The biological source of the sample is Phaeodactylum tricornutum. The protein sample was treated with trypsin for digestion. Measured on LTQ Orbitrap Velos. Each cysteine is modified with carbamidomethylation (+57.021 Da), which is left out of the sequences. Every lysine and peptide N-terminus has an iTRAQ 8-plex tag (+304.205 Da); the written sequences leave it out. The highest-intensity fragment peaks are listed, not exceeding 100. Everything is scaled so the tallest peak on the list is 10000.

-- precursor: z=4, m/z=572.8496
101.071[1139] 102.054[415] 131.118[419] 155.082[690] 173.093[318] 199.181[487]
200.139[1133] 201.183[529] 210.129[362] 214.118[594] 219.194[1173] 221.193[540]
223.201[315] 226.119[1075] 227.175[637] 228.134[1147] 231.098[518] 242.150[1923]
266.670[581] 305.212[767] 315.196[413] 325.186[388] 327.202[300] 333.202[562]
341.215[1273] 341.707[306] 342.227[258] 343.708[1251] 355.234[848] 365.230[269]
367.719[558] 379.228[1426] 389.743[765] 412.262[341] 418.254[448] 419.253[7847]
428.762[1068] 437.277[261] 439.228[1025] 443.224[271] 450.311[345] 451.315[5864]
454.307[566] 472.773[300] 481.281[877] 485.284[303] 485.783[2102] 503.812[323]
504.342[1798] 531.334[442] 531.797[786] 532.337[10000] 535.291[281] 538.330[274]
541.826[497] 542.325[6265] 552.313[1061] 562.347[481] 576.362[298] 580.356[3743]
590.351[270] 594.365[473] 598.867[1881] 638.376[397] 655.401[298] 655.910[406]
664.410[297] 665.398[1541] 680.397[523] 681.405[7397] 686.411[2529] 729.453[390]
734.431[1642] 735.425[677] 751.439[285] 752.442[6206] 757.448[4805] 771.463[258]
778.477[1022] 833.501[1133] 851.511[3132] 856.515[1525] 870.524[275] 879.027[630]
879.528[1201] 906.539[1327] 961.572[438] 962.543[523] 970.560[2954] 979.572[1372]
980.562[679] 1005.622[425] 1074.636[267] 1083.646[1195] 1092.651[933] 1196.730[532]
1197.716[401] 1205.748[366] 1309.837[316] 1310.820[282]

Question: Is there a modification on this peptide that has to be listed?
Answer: No modification to report.

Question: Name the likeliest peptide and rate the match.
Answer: NLPGAVNLLLQVATEK (prob. 0.99)

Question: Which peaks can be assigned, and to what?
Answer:
101.071,imm. Q
102.054,imm. E
155.082,internal PG
173.093,internal AT
199.181,internal LL-CO
200.139,internal NL-CO
214.118,internal VN
226.119,internal PGA
227.175,internal LL
228.134,internal NL
231.098,internal TE
242.150,internal LQ
305.212,whole tag
325.186,internal PGAV
327.202,internal VNL
341.215,internal NLL
355.234,internal LLQ
367.719,y4-H2O^2
419.253,b1
439.228,internal PGAVN
451.315,y1
481.281,y6-H2O^2
504.342,a2
532.337,b2
552.313,internal PGAVNL
562.347,y2-H2O
580.356,y2
594.365,y8-H2O^2
681.405,y3
686.411,b4
729.453,a5
734.431,y4-H2O
735.425,y4-NH3
752.442,y4
757.448,b5
833.501,y5-H2O
851.511,y5
856.515,b6
879.027,y14^2
879.528,y14^2+i
962.543,y6-NH3
970.560,b7
979.572,y6
1074.636,y7-H2O
1083.646,b8
1092.651,y7
1196.730,b9
1205.748,y8

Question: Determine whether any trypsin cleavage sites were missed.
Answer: It has none.

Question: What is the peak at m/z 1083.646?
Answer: Identity of m/z 1083.646: b8 - the first 8 residues (NLPGAVNL), charge 1+.